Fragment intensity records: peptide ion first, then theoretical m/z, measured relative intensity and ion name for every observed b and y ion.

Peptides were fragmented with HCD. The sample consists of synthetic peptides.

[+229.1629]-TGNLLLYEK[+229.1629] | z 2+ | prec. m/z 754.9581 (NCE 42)
• mz = 331.22 | i = 34 | assignment = b1+
• mz = 376.28 | i = 86 | assignment = y1+
• mz = 388.24 | i = 23 | assignment = b2+
• mz = 502.28 | i = 100 | assignment = b3+
• mz = 504.32 | i = 3 | assignment = y6++
• mz = 505.32 | i = 44 | assignment = y2+
• mz = 615.37 | i = 90 | assignment = b4+
• mz = 668.38 | i = 57 | assignment = y3+
• mz = 728.45 | i = 94 | assignment = b5+
• mz = 781.47 | i = 37 | assignment = y4+
• mz = 841.53 | i = 46 | assignment = b6+
• mz = 894.55 | i = 17 | assignment = y5+
• mz = 1004.60 | i = 13 | assignment = b7+
• mz = 1007.63 | i = 6 | assignment = y6+
• mz = 1121.68 | i = 2 | assignment = y7+
• mz = 1133.64 | i = 8 | assignment = b8+
• mz = 1178.70 | i = 5 | assignment = y8+

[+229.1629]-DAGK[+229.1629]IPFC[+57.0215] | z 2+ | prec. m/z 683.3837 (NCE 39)
• mz = 179.05 | i = 30 | assignment = y1+
• mz = 326.12 | i = 28 | assignment = y2+
• mz = 345.20 | i = 65 | assignment = b1+
• mz = 415.76 | i = 100 | assignment = b4++
• mz = 423.17 | i = 34 | assignment = y3+
• mz = 472.30 | i = 70 | assignment = b5++
• mz = 473.26 | i = 16 | assignment = b3+
• mz = 520.83 | i = 8 | assignment = b6++
• mz = 536.25 | i = 5 | assignment = y4+
• mz = 594.36 | i = 20 | assignment = b7++
• mz = 830.51 | i = 19 | assignment = b4+
• mz = 893.51 | i = 1 | assignment = y5+
• mz = 943.60 | i = 5 | assignment = b5+
• mz = 950.53 | i = 3 | assignment = y6+
• mz = 1021.57 | i = 6 | assignment = y7+

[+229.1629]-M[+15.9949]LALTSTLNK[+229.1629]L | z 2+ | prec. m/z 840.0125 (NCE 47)
• mz = 377.21 | i = 100 | assignment = b1+
• mz = 489.36 | i = 88 | assignment = y2+
• mz = 490.29 | i = 31 | assignment = b2+
• mz = 561.33 | i = 26 | assignment = b3+
• mz = 603.40 | i = 91 | assignment = y3+
• mz = 674.41 | i = 7 | assignment = b4+
• mz = 716.49 | i = 45 | assignment = y4+
• mz = 774.47 | i = 4 | assignment = b10++
• mz = 817.53 | i = 31 | assignment = y5+
• mz = 904.57 | i = 37 | assignment = y6+
• mz = 1005.61 | i = 24 | assignment = y7+
• mz = 1118.70 | i = 7 | assignment = y8+
• mz = 1189.74 | i = 13 | assignment = y9+

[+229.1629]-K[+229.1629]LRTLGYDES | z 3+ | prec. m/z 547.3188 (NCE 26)
• mz = 106.05 | i = 34 | assignment = y1+
• mz = 235.09 | i = 5 | assignment = y2+
• mz = 350.12 | i = 3 | assignment = y3+
• mz = 428.81 | i = 3 | assignment = b3++
• mz = 535.88 | i = 5 | assignment = b5++
• mz = 564.39 | i = 11 | assignment = b6++
• mz = 645.92 | i = 26 | assignment = b7++
• mz = 703.43 | i = 100 | assignment = b8++
• mz = 767.95 | i = 76 | assignment = b9++

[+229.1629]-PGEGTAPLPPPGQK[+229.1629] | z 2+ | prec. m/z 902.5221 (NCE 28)
• mz = 376.28 | i = 14 | assignment = y1+
• mz = 384.24 | i = 1 | assignment = b2+
• mz = 504.33 | i = 4 | assignment = y2+
• mz = 513.29 | i = 14 | assignment = b3+
• mz = 570.31 | i = 4 | assignment = b4+
• mz = 658.41 | i = 12 | assignment = y4+
• mz = 671.36 | i = 12 | assignment = b5+
• mz = 742.39 | i = 42 | assignment = b6+
• mz = 755.46 | i = 23 | assignment = y5+
• mz = 839.45 | i = 4 | assignment = b7+
• mz = 852.51 | i = 100 | assignment = y6+
• mz = 952.53 | i = 65 | assignment = b8+
• mz = 965.60 | i = 2 | assignment = y7+
• mz = 1049.58 | i = 3 | assignment = b9+
• mz = 1062.65 | i = 18 | assignment = y8+
• mz = 1133.69 | i = 4 | assignment = y9+
• mz = 1234.74 | i = 1 | assignment = y10+
• mz = 1291.76 | i = 3 | assignment = y11+
• mz = 1300.71 | i = 1 | assignment = b12+
• mz = 1428.77 | i = 1 | assignment = b13+

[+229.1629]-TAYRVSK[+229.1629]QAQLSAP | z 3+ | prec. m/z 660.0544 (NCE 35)
• mz = 116.07 | i = 100 | assignment = y1+
• mz = 187.11 | i = 31 | assignment = y2+
• mz = 331.22 | i = 4 | assignment = b1+
• mz = 361.21 | i = 6 | assignment = b4++
• mz = 402.26 | i = 6 | assignment = b2+
• mz = 565.32 | i = 4 | assignment = b3+
• mz = 696.92 | i = 6 | assignment = b8++
• mz = 732.44 | i = 15 | assignment = b9++
• mz = 788.95 | i = 10 | assignment = y12++
• mz = 796.47 | i = 58 | assignment = b10++
• mz = 824.47 | i = 6 | assignment = y13++
• mz = 853.01 | i = 35 | assignment = b11++
• mz = 896.53 | i = 65 | assignment = b12++
• mz = 932.05 | i = 21 | assignment = b13++

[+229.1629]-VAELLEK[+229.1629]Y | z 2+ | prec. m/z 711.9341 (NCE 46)
• mz = 329.24 | i = 48 | assignment = b1+
• mz = 400.28 | i = 37 | assignment = b2+
• mz = 529.32 | i = 100 | assignment = b3+
• mz = 539.34 | i = 22 | assignment = y2+
• mz = 642.40 | i = 43 | assignment = b4+
• mz = 668.38 | i = 14 | assignment = y3+
• mz = 755.49 | i = 19 | assignment = b5+
• mz = 781.47 | i = 9 | assignment = y4+
• mz = 884.53 | i = 10 | assignment = b6+
• mz = 894.55 | i = 3 | assignment = y5+
• mz = 1023.59 | i = 2 | assignment = y6+
• mz = 1094.63 | i = 3 | assignment = y7+

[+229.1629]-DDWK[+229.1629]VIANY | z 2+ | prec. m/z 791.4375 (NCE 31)
• mz = 182.08 | i = 1 | assignment = y1+
• mz = 296.12 | i = 4 | assignment = y2+
• mz = 345.20 | i = 13 | assignment = b1+
• mz = 367.16 | i = 2 | assignment = y3+
• mz = 460.22 | i = 42 | assignment = b2+
• mz = 502.28 | i = 24 | assignment = b4++
• mz = 551.82 | i = 67 | assignment = b5++
• mz = 608.36 | i = 100 | assignment = b6++
• mz = 643.88 | i = 70 | assignment = b7++
• mz = 646.30 | i = 5 | assignment = b3+
• mz = 700.90 | i = 70 | assignment = b8++
• mz = 936.57 | i = 5 | assignment = y6+
• mz = 1003.56 | i = 5 | assignment = b4+
• mz = 1102.63 | i = 6 | assignment = b5+
• mz = 1122.65 | i = 18 | assignment = y7+
• mz = 1215.71 | i = 4 | assignment = b6+
• mz = 1237.68 | i = 7 | assignment = y8+
• mz = 1286.75 | i = 3 | assignment = b7+